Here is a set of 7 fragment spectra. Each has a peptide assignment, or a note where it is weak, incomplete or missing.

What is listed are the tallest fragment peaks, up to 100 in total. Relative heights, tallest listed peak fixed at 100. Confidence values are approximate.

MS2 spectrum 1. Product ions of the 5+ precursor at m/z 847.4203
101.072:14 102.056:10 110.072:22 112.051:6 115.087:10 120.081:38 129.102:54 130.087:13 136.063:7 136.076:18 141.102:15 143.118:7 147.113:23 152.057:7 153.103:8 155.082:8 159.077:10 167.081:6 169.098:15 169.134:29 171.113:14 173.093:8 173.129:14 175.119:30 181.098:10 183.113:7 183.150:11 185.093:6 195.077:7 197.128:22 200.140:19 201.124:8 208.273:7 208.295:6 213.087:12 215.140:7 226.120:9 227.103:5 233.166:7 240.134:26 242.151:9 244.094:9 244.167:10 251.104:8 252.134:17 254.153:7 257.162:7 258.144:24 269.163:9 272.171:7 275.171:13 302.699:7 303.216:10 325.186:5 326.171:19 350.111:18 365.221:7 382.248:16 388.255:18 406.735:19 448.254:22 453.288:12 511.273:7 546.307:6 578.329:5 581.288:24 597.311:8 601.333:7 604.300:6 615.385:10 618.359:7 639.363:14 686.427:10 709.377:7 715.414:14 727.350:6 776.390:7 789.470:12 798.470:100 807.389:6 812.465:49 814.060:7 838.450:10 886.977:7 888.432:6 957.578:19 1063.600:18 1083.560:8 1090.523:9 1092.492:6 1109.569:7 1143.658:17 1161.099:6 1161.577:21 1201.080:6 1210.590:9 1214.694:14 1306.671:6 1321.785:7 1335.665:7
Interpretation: EKVDLFVHDPSEPAISHAPT(ph)PAPVIETIPAT(ph)PPASSVVR as its M+1 isotope 0.40; else EKVDLFVHDPS(ph)EPAISHAPTPAPVIETIPAT(ph)PPASSVVR as its M+1 isotope 0.30; else EKVDLFVHDPSEPAIS(ph)HAPTPAPVIETIPAT(ph)PPASSVVR as its M+1 isotope 0.15; else something unlisted 0.15
The peaks do not settle the modification site.
Peak assignments (best match): 812.465 = y8; 120.081 = immonium F; 175.119 = y1; 240.134 = b2-H2O; 258.144 = b2; 581.288 = y11^2; 448.254 = y9-H3PO4^2; 110.072 = immonium H; 1161.577 = y11; 406.735 = y8^2; 350.111 = internal-APT(ph); 1063.600 = y11-H3PO4; 715.414 = y7; 639.363 = y13-H3PO4^2; 102.056 = a1; 1083.560 = b9; 601.333 = y6-NH3; 365.221 = internal-PAPV; 618.359 = y6; 257.162 = y2-NH3; 1201.080 = b22-H2O^2; 1161.099 = b22-H3PO4^2

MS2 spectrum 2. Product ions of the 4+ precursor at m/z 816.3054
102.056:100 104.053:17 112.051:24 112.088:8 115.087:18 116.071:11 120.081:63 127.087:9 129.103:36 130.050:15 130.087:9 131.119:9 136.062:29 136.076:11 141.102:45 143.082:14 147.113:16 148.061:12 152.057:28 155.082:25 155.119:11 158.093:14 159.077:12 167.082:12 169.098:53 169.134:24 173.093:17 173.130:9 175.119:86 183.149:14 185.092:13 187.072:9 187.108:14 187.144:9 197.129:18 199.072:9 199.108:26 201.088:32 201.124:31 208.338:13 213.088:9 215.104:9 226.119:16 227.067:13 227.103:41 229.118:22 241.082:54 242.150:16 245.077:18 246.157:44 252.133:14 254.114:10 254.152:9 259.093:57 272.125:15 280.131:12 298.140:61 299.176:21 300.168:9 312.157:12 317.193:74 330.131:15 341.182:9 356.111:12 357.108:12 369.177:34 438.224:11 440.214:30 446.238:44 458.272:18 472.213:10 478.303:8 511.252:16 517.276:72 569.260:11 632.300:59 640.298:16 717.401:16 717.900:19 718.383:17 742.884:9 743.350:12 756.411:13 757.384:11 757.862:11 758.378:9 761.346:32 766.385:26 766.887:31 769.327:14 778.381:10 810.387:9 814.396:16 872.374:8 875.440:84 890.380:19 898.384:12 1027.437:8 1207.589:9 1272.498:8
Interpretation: no confident match

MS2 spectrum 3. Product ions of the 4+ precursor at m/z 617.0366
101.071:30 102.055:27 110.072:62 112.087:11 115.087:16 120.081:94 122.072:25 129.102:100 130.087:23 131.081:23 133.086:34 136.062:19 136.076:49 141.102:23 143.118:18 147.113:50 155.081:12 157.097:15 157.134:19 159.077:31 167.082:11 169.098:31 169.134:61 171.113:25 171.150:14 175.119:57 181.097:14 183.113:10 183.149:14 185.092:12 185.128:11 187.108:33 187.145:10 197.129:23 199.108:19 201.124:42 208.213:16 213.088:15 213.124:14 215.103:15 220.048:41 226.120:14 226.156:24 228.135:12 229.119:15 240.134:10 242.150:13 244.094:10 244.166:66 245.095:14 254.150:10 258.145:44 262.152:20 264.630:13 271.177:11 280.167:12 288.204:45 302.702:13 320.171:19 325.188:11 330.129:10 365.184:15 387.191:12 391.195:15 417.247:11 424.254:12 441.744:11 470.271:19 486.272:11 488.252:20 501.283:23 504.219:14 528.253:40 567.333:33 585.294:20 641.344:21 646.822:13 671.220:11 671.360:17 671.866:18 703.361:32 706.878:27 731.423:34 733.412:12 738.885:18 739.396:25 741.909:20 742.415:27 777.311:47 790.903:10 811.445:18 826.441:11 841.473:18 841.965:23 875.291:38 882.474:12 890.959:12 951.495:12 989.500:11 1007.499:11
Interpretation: RYS(ph)DSADIAIERPASTYPM(ox)PK as its M+1 isotope 0.90; else RYSDS(ph)ADIAIERPASTYPM(ox)PK as its M+1 isotope 0.05
The peaks do not settle the modification site.
Modifications: phosphorylation on S3 and oxidation on M19; Order not shown by the fragments: R1-Y2, D4-D7, E11-R12, P13-Y17
Peak assignments (best match): 129.102 = y1-H2O; 244.166 = y2; 147.113 = y1; 136.076 = immonium Y; 777.311 = b7-H3PO4; 875.291 = b7; 703.361 = y12^2; 102.055 = immonium E; 706.878 = y13-CH4SO^2; 226.156 = y2-H2O; 130.087 = y1-NH3; 488.252 = y4; 320.171 = b2; 671.866 = y12-CH4SO^2 13C; 738.885 = y13^2; 671.360 = y12-CH4SO^2; 391.195 = y3; 504.219 = b4-H3PO4; 646.822 = y11^2; 424.254 = y4-CH4SO; 1007.499 = y9; 989.500 = y18^2; 671.220 = b5-H2O; 112.087 = immonium R-NH3

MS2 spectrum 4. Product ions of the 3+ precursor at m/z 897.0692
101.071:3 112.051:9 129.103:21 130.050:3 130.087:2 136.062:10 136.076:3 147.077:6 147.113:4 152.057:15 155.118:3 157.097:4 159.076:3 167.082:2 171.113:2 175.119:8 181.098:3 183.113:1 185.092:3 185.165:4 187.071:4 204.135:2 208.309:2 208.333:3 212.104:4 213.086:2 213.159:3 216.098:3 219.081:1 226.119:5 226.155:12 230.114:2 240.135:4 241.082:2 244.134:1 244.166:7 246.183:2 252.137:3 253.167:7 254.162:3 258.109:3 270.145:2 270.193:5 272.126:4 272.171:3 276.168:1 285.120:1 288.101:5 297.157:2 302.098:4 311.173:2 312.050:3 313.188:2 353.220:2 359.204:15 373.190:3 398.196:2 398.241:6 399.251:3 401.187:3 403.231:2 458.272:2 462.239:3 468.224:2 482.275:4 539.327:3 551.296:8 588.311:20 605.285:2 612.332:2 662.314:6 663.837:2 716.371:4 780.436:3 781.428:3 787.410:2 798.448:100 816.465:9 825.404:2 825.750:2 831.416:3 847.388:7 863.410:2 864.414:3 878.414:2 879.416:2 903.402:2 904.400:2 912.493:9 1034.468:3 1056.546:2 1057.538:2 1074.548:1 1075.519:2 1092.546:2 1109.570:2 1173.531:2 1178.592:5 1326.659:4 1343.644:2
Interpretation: no reliable match

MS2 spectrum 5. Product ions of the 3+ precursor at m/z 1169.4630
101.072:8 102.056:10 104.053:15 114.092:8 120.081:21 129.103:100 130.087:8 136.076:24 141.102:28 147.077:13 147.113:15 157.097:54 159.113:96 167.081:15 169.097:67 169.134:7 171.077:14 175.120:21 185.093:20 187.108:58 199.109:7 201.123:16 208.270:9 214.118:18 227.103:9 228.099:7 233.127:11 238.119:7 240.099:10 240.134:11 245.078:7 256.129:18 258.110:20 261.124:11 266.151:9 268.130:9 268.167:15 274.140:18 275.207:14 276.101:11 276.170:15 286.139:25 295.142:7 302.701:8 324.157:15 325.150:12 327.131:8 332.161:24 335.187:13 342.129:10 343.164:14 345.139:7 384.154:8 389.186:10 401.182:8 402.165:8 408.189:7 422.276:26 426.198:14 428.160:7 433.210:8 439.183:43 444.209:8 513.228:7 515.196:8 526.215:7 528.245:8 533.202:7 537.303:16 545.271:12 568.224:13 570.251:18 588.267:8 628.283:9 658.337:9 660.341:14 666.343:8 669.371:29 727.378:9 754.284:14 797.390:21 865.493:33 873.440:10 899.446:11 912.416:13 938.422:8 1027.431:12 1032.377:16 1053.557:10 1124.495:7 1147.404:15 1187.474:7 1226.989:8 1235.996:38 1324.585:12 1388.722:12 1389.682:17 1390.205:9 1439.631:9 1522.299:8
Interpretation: SVSSTSGMLSPPEDEGEYDDLS(ph)DDDMEDFKK as its M+1 isotope 0.90
Modifications: phosphorylation on S22; Order not shown by the fragments: S1-V2, S4-D23
Peak assignments: 129.103 = y1-H2O; 159.113 = a2; 169.097 = b2-H2O; 187.108 = b2; 439.183 = internal-PPED; 1235.996 = y21-H3PO4^2; 422.276 = y3; 332.161 = internal-MLS; 136.076 = immonium Y; 120.081 = immonium F; 797.390 = y6; 256.129 = b3-H2O; 274.140 = b3; 537.303 = y4; 147.113 = y1; 104.053 = immonium M; 324.157 = internal-PPE; 275.207 = y2; 343.164 = b4-H2O; 568.224 = internal-PPEDE; 912.416 = y7; 1324.585 = y11-H3PO4; 1027.431 = y8; 276.101 = internal-SGM; 389.186 = internal-SGML; 342.129 = internal-PED; 102.056 = immonium E; 130.087 = y1-NH3; 444.209 = b5-H2O; 588.267 = b7-H2O; 666.343 = y5; 1187.474 = y20-H3PO4^2

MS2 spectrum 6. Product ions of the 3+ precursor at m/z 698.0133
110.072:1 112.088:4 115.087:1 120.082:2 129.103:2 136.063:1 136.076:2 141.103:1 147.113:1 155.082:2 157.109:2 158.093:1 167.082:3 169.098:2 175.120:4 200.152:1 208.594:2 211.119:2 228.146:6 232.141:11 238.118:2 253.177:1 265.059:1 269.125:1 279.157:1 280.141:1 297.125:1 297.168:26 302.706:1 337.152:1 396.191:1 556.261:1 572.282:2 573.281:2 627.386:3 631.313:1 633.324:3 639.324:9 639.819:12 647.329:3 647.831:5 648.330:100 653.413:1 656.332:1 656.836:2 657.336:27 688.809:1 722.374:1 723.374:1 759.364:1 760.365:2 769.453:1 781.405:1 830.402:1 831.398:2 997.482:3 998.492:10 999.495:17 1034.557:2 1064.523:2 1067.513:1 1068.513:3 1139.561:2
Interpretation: QGGAVAFASTPS(ph)PAAAPIAAQK as its M+1 isotope 0.25; else QGGAVAFAST(ph)PSPAAAPIAAQK as its M+1 isotope 0.20; else QGGAVAFAS(ph)TPSPAAAPIAAQK as its M+1 isotope 0.10; else something unlisted 0.45
The peaks do not settle the modification site.
Peak assignments (best match): 627.386 = y6; 831.398 = y17-NH3^2; 120.082 = immonium F; 129.103 = y1-H2O; 396.191 = b5-NH3; 631.313 = b7; 297.125 = b4-NH3; 769.453 = y8; 147.113 = y1; 158.093 = a2

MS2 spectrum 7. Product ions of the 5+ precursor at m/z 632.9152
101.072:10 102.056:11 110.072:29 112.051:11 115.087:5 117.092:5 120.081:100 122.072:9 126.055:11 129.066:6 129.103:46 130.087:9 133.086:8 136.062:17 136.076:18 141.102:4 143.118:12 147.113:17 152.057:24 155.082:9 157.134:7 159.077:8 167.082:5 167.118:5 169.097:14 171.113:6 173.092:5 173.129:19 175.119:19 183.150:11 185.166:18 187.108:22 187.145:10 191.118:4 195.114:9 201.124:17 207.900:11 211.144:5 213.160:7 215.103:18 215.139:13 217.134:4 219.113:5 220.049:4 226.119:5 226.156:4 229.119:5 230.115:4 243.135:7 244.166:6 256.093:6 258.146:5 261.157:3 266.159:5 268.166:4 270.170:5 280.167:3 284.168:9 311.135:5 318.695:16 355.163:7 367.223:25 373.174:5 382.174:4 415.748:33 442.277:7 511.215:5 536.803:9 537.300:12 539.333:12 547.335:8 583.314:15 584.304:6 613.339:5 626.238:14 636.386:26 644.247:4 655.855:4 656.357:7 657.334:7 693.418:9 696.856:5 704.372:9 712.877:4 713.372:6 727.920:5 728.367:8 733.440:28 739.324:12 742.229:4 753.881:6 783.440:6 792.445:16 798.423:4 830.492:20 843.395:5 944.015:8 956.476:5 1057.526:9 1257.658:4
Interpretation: S(ph)SATAEDLFASITLDDRPSGSKPPPPPVAR as its M+1 isotope 0.45; else SS(ph)ATAEDLFASITLDDRPSGSKPPPPPVAR as its M+1 isotope 0.30; else SSAT(ph)AEDLFASITLDDRPSGSKPPPPPVAR as its M+1 isotope 0.15; else something unlisted 0.10
The peaks do not settle the modification site.
Peak assignments (best match): 120.081 = immonium F; 415.748 = y8^2; 733.440 = y7; 636.386 = y6; 367.223 = y7^2; 830.492 = y8; 175.119 = y1; 318.695 = y6^2; 539.333 = y5; 102.056 = immonium E; 944.015 = y18^2; 442.277 = y4; 270.170 = y5^2; 373.174 = internal-ATAE; 742.229 = b7; 268.166 = internal-PVA; 644.247 = b7-H3PO4

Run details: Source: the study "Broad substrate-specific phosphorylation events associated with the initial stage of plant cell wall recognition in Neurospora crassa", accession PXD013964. Material from Neurospora crassa was analysed. Digest: trypsin. The peptides were measured on Q Exactive.